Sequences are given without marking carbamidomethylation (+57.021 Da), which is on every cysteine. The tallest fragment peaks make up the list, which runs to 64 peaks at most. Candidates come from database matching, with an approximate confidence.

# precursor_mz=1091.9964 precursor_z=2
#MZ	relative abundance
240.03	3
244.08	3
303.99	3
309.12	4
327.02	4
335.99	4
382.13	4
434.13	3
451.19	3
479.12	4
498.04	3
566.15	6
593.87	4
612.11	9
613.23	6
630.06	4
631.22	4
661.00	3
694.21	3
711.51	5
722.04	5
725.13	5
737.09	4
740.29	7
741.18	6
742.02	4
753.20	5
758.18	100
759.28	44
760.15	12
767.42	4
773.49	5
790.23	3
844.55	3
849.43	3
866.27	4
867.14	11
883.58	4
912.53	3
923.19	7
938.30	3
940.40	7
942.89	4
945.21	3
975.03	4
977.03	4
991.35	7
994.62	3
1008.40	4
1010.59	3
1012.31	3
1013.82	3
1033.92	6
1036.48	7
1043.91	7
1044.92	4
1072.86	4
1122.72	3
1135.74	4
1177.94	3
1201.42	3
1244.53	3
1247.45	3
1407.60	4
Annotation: y7 758.18 | b6 753.20 | b7 866.27 | b9 1008.40 | b16++ 867.14 | y2-H2O 244.08 | y7-H2O 740.29 | y9-H2O 940.40 | b2-NH3 240.03 | b9-NH3 991.35 | b13-H2O 1407.60 | a6 725.13 | y7 M+1 759.28
ID: QQVMEHIAAGCTVPPNSTDQ (confidence 0.90)
Calculated monoisotopic mass: 2181.9783 Da | Backbone bonds with an ion: 5 of 19 | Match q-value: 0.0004 | Observed mass: 2181.978 Da | Order not fixed by the main ion series: Q1-H6, G10-V13, P14-N16, S17-Q20

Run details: The study covers Drosophila melanogaster and Homo sapiens. Conditions of this sample: strain: S2. Digestion was done with trypsin. Instrument used: Orbitrap Fusion. Fragments were measured at unit resolution, so match them within 0.5 m/z.